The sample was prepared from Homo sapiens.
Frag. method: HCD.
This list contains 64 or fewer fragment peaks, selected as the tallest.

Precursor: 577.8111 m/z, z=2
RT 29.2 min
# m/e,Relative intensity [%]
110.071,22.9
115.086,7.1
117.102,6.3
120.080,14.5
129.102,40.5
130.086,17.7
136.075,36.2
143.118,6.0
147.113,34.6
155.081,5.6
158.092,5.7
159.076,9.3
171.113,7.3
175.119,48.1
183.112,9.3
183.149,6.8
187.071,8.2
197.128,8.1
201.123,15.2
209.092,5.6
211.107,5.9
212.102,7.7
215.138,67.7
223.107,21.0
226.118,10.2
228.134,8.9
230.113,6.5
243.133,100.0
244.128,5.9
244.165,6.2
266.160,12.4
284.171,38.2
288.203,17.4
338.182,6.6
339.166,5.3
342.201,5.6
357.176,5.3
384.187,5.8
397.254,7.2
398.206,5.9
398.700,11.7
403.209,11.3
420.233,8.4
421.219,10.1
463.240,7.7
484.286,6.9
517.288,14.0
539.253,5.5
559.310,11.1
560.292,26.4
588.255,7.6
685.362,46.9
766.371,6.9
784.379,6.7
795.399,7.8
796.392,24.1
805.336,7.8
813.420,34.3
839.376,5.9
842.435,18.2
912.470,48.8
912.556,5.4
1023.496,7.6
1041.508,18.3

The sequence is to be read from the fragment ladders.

Precursor neutral mass is 1153.608 Da (m/z 577.8111, charge state 2+).

y ions, from the C-terminus, starting at water plus a proton (19.018):
y1 147.113: +128.095 = K
y2 284.171: +137.058 = H
y3 397.254: +113.083 = L/I
y4 484.286: +87.032 = S
y6 685.362: +201.076 = possibly N + S (order not shown)
y7 813.420: +128.058 = Q
Interval from the last y ion to the full peptide (MH+): 341.19 = an open gap

b series (read from the N-terminus; start 1.007, a proton):
b2 243.133: +242.126 = possibly E + L/I, or K + N (order not shown)
b3 342.201: +99.068 = V

That gives [242.126]VQ[201.076]SLHK; these steps do not settle the rest. Mass does not tell L from I, so L stands for either.

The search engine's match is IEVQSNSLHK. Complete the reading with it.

242.126: IE, 242.127 by calculation
201.076: SN, 201.075 by calculation
Its calculated mass is 1153.609 Da, and the precursor gives 1153.608.

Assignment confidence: 99%
Explained peaks: 110.071: immonium H; 129.102: y1-H2O; 130.086: y1-NH3; 147.113: y1; 183.112: int SL-H2O; 201.123: int SL; 215.138: a2; 228.134: int VQ; 243.133: b2; 266.160: y2-H2O; 284.171: y2; 338.182: int SLH; 339.166: int EVQ-H2O; 342.201: b3; 357.176: int EVQ; 397.254: y3; 398.206: y7-H2O++; 398.700: y7-NH3++; 484.286: y4; 685.362: y6; 796.392: y7-NH3; 813.420: y7